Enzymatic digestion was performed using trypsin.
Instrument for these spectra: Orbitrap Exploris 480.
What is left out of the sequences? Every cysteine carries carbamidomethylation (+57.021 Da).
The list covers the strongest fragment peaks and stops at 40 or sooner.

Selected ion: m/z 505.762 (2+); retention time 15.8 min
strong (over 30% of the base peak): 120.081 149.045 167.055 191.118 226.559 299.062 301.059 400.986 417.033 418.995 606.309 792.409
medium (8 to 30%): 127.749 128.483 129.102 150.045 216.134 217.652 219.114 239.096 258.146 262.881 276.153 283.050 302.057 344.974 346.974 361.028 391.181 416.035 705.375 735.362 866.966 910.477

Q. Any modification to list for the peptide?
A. Nope.

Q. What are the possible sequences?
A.
1) AFSVSKDEK - 0.99

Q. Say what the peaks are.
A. 276.153 (y2), 391.181 (y3), 606.309 (y5), 705.375 (y6), 792.409 (y7), 219.114 (b2), 735.362 (b7), 129.102 (y1-H2O), 258.146 (y2-H2O), 191.118 (a2), 120.081 (Imm-F)